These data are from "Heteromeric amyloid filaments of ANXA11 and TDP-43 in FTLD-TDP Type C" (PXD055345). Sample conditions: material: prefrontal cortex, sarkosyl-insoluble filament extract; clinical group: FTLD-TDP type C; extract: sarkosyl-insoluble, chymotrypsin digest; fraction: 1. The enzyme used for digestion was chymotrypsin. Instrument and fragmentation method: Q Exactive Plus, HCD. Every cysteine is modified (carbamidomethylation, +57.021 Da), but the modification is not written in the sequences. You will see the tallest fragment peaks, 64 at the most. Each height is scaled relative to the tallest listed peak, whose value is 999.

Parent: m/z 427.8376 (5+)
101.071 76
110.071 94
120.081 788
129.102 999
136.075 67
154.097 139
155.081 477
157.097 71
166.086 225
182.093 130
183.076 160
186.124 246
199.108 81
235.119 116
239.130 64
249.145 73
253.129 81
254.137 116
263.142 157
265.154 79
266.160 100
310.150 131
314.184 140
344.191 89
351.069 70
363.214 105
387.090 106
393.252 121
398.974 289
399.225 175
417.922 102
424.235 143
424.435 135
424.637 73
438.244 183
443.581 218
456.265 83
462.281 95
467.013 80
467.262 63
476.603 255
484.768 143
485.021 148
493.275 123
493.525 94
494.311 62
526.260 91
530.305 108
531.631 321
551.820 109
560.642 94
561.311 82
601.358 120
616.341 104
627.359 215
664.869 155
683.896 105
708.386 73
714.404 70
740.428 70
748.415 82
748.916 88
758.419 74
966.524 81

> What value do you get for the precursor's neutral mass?
2134.152 Da, where the mass equals 5 times (m/z − 1.00728).

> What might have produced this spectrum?
- QAAGKSPEDLERLLPHKVF: 99%

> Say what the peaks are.
ion	m/z
a1	101.071
Imm-H	110.071
Imm-F	120.081
y1	166.086
b2-18	182.093
b2-17	183.076
int(GK)	186.124
int(PH)	235.119
b3-18	253.129
b6-18^2+	263.142
y2	265.154
int(HK)	266.160
b4-18	310.150
y5^2+	314.184
int(AGKS)	344.191
int(PHK)	363.214
y3	393.252
y10^3+	417.922
precursor-18^5+	424.235
precursor-17^5+	424.435
precursor-17^5+ 13C	424.637
b5-18	438.244
int(PHKV)	462.281
b6-17	526.260
y4	530.305
y13^3+	531.631
y14^3+	560.642
y5	627.359
y11^2+	683.896
y12^2+	748.415
y12^2+ 13C	748.916

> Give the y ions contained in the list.
y1, y2, y3, y4, y5, y10, y11, y12, y13 and y14.

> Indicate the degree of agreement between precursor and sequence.
Compared with the calculated m/z (427.8380), the error amounts to -0.9 ppm.

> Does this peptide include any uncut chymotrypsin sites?
Count: 2. Location: after L10 and L13.